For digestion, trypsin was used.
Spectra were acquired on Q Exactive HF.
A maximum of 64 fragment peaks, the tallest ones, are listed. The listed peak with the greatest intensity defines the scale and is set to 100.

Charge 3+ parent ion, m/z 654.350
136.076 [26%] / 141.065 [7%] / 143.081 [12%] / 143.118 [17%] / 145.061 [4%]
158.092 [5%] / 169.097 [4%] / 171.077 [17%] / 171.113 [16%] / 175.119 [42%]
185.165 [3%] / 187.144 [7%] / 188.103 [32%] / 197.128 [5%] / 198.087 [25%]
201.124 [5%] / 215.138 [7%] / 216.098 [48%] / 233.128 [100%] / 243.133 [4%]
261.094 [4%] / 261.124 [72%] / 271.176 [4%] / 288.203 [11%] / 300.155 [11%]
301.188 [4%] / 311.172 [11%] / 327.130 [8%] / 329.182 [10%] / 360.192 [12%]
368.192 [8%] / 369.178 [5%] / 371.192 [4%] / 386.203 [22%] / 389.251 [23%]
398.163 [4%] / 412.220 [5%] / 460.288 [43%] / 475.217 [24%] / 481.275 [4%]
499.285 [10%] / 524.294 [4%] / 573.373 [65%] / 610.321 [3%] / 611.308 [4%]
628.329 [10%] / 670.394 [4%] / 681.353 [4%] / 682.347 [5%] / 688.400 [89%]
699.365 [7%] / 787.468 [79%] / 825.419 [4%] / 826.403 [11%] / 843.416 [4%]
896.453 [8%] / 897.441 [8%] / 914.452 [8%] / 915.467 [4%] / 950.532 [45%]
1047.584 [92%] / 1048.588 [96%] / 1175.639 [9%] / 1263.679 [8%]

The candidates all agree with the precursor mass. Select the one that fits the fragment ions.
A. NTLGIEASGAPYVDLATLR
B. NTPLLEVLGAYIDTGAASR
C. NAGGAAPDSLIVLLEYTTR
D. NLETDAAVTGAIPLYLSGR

A: NTLGIEASGAPYVDLATLR.

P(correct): 99%
Fragment annotation: 175.119 is y1; 288.203 is y2; 389.251 is y3; 460.288 is y4; 573.373 is y5; 688.400 is y6; 787.468 is y7; 950.532 is y8; 1047.584 is y9; 524.294 is y9(2+); 1175.639 is y11; 216.098 is b2; 329.182 is b3; 386.203 is b4; 499.285 is b5; 628.329 is b6; 699.365 is b7; 843.416 is b9; 914.452 is b10; 158.092 is y1-17; 271.176 is y2-17; 670.394 is y6-18; 198.087 is b2-18; 311.172 is b3-18; 368.192 is b4-18; 369.178 is b4-17; 481.275 is b5-18; 610.321 is b6-18; 611.308 is b6-17; 681.353 is b7-18; 682.347 is b7-17; 825.419 is b9-18; 826.403 is b9-17; 896.453 is b10-18; 188.103 is a2; 301.188 is a3; 143.118 is LG-28 internal; 145.061 is SG internal; 169.097 is AP internal; 171.113 is LG internal; 187.144 is TL-28 internal; 197.128 is TL-18 internal; 215.138 is TL internal; 233.128 is PY-28 internal; 243.133 is IE internal; 261.124 is PY internal; 300.155 is GIE internal; 360.192 is PYV internal; 371.192 is GIEA internal; 475.217 is PYVD internal; 136.076 is Y immonium; 1048.588 is y9+i